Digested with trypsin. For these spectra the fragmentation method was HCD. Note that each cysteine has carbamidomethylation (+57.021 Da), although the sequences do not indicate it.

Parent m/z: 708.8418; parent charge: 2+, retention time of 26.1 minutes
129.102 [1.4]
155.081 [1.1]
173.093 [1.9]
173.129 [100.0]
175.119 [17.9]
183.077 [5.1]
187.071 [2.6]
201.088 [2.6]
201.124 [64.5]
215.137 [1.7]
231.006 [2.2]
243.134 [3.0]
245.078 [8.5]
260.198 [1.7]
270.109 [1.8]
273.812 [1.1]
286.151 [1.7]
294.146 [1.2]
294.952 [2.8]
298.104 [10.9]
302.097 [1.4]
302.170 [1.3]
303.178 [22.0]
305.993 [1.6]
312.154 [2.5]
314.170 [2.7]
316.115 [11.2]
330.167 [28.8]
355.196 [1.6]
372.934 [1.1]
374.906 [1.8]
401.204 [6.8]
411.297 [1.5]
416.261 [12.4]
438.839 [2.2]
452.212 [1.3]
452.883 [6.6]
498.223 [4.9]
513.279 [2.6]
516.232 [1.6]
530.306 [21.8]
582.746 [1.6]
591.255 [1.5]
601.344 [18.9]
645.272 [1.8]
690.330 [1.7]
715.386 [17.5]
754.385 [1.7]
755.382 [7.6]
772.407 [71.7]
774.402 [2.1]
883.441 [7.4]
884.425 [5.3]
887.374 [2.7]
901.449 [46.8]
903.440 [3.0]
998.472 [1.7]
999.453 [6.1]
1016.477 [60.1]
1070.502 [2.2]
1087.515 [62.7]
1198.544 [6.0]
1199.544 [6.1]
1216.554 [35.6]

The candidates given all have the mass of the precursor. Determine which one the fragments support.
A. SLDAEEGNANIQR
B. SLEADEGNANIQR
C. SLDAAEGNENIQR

The answer is B. A count of matched b and y ions gives 13 for A, 17 for B and 7 for C.

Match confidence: 0.99
Fragment ions:
173.093	int. EA-CO
173.129	a2
175.119	y1
183.077	int. EA-H2O
187.071	int. AD
201.088	int. EA
201.124	b2
215.137	int. LE-CO
243.134	int. LE
245.078	int. DE
286.151	y2-NH3
298.104	int. EAD-H2O
302.097	int. DEG
302.170	a3
303.178	y2
312.154	b3-H2O
314.170	int. LEA
316.115	int. EAD
330.167	b3
401.204	b4
416.261	y3
498.223	b5-H2O
513.279	y4-NH3
516.232	b5
530.306	y4
601.344	y5
645.272	b6
715.386	y6
755.382	y7-NH3
772.407	y7
883.441	y8-H2O
884.425	y8-NH3
887.374	b9
901.449	y8
998.472	y9-H2O
999.453	y9-NH3
1016.477	y9
1087.515	y10
1198.544	y11-H2O
1199.544	y11-H2O 13C
1216.554	y11